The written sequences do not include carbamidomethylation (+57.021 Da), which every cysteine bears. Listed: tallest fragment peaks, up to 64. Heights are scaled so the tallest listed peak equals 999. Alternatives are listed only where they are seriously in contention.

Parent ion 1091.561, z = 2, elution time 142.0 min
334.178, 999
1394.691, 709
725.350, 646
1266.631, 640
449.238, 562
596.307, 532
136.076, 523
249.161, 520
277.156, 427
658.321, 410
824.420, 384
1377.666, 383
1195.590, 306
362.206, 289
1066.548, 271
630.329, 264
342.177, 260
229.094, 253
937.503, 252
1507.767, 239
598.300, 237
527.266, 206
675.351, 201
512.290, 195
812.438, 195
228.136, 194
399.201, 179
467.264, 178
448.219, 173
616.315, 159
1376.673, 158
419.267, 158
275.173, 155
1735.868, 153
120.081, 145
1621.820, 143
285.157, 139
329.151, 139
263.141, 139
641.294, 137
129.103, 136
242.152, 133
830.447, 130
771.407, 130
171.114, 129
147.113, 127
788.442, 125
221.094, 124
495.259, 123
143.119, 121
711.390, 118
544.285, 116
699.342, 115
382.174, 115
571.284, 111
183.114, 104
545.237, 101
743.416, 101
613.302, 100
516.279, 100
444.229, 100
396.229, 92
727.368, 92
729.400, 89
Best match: IYGLNNIQAEELVEFSSGAK (0.99)
Modified residues: none; Backbone bonds with an ion: 17 of 19; Source protein: ATP synthase subunit alpha (ATP1, A0A1D8PDC4); Position in protein: 79-98; Neutral mass: 2181.107 Da; Residues whose order the peaks leave open: I1-Y2, G18-A19
Ion assignments:
y1	147.113
y3	275.173
y4	362.206
y5	449.238
y6	596.307
y7	725.350
y8	824.420
y9	937.503
y10	1066.548
y11	1195.590
y11^2	598.300
y12	1266.631
y13	1394.691
y14	1507.767
y15	1621.820
y16	1735.868
b2	277.156
b3	334.178
b6	675.351
b7	788.442
y1-H2O	129.103
y13-H2O	1376.673
y13-NH3	1377.666
b5-NH3	544.285
b6-NH3	658.321
b7-NH3	771.407
a2	249.161
internal GL-CO	143.119
internal GL	171.114
internal YG	221.094
internal LN	228.136
internal NN	229.094
internal IQ	242.152
internal GLN	285.157
internal LNN	342.177
internal GLNN	399.201
internal YGLN	448.219
Imm-F	120.081
Imm-Y	136.076

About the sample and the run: Species of origin: Candida albicans. Sample conditions: material: isolated mitochondria; extract: FASP trypsin digest. Protein cleavage by trypsin. Data were collected with HCD fragmentation on LTQ Orbitrap Elite.